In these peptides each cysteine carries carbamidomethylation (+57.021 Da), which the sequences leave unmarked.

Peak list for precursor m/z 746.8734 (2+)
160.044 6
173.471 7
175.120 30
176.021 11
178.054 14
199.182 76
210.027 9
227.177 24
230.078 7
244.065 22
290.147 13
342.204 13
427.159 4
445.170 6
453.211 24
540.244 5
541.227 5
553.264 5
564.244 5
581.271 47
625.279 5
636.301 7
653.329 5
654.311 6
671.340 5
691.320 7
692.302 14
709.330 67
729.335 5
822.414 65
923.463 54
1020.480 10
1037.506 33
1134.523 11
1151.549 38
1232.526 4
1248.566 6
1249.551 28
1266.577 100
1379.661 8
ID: LLDNNTLQQYDR - 99%
Calculated mass: 1491.7318 Da; Matched intensity: 88%; Bonds covered: 11 of 11; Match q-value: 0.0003; Protein: Zinc ribbon domain protein (KsCSTR_46720, Q1PW64); Residues: 170-181; Taxon: Kuenenia stuttgartiensis; Neutral mass: 1491.732 Da; Order not shown by the fragments: none
Matched peaks:
160.044 6 unknown
173.471 7 unknown
175.120 30 y1
176.021 11 unknown
178.054 14 unknown
199.182 76 a2
210.027 9 unknown
227.177 24 b2
230.078 7 int. DN
244.065 22 unknown
290.147 13 y2
342.204 13 b3
427.159 4 unknown
445.170 6 int. DNNT
453.211 24 y3
540.244 5 unknown
541.227 5 unknown
553.264 5 b5-17
564.244 5 y4-17
581.271 47 y4
625.279 5 y10-17^2+
636.301 7 unknown
653.329 5 b6-18
654.311 6 b6-17
671.340 5 b6
691.320 7 y5-18
692.302 14 y5-17
709.330 67 y5
729.335 5 unknown
822.414 65 y6
923.463 54 y7
1020.480 10 y8-17
1037.506 33 y8
1134.523 11 y9-17
1151.549 38 y9
1232.526 4 unknown
1248.566 6 y10-18
1249.551 28 y10-17
1266.577 100 y10
1379.661 8 y11

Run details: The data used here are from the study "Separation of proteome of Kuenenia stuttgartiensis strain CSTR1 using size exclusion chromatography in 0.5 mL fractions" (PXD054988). Sampled organism(s): Candidatus Kuenenia stuttgartensis. Sample conditions: run type: fraction series; strain: CSTR1; material: cell extract; extract: size exclusion fraction F18 (0.5 mL); fraction: F18. Peptides were produced with trypsin as the protease. Mass spectrometer Orbitrap Fusion, fragmentation HCD.